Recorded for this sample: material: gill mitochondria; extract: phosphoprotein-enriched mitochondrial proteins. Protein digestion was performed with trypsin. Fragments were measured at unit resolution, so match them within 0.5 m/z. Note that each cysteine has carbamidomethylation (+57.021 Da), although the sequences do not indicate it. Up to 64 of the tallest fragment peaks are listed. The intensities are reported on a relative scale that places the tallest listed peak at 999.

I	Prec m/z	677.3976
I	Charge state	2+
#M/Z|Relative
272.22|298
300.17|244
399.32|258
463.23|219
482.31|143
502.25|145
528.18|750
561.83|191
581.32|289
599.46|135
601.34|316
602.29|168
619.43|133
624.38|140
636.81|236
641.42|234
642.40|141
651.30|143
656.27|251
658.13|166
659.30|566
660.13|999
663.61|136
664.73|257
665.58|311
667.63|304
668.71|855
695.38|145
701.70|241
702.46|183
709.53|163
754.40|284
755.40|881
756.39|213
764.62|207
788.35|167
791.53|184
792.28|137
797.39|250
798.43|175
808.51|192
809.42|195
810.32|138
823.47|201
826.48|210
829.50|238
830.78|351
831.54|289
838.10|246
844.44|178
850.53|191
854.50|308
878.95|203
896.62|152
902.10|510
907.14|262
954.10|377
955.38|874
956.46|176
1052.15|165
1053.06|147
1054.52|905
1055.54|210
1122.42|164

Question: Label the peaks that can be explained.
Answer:
ion	m/z
y5	528.18
y6	641.42
y7	755.40
y8	854.50
y9	955.38
y10	1054.52
b2	300.17
b3	399.32
b5	599.46
b7	826.48
y6-NH3	624.38
b4-H2O	482.31
b5-H2O	581.32
b6-H2O	695.38
b7-H2O	808.51
b7-NH3	809.42
a2	272.22
precursor-H2O++	668.71
y7 iso1	756.39
y9 iso1	956.46
y10 iso1	1055.54

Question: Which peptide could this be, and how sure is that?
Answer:
#1 WIVTVNLPANVK | 0.99

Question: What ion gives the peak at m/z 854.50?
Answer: Peak m/z 854.50 -> y8: the last 8 residues (VNLPANVK), charge 1+.

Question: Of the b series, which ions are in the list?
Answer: b2, b3, b5 and b7.

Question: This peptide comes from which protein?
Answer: CBM20 domain-containing protein (A0A8W8K8N0), residues 104 to 115 (other genes whose proteins hold it: 5).

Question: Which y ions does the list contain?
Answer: y5, y6, y7, y8, y9 and y10.